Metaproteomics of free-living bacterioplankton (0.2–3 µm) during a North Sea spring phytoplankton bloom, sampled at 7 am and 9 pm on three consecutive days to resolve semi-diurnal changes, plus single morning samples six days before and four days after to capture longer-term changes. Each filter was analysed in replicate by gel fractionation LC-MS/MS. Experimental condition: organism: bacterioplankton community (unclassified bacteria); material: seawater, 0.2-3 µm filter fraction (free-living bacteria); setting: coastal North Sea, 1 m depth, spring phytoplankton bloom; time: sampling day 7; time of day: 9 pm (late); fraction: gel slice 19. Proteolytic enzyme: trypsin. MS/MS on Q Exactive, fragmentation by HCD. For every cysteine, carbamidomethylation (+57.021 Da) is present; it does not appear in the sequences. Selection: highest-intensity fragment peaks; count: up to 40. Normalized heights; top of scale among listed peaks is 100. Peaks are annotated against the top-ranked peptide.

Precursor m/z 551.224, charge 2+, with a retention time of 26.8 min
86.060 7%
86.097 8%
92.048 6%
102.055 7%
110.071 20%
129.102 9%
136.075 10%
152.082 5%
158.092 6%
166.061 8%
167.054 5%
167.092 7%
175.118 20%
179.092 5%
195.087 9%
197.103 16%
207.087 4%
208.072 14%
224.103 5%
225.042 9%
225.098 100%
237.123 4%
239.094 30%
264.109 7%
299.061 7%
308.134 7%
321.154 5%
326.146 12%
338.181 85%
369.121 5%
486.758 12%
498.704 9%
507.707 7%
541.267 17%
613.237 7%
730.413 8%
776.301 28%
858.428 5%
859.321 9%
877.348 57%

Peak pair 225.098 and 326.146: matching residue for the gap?
The step is 101.048; threonine (T) has residue mass 101.048 and matches it.

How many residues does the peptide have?
8 amino acid residues.

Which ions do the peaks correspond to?
175.118 is y1 +R, 338.181 is y2 +Y, 613.237 is y4 +CD, 776.301 is y5 +Y, 877.348 is y6 +T, 507.707 is y7++ +H, 225.098 is b2 +SH, 326.146 is b3 +T, 158.092 is y1-NH3, 321.154 is y2-NH3, 498.704 is y7-H2O++, 207.087 is b2-H2O, 308.134 is b3-H2O, 197.103 is a2, 110.071 is H immonium, 136.075 is Y immonium

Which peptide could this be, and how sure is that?
- SHTYCDYR: 99%

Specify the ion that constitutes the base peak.
The peak at m/z 225.098 belongs to b2, i.e. the first 2 residues (SH), charge 1+.

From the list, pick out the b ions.
b2 and b3.

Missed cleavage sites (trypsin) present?
None were missed.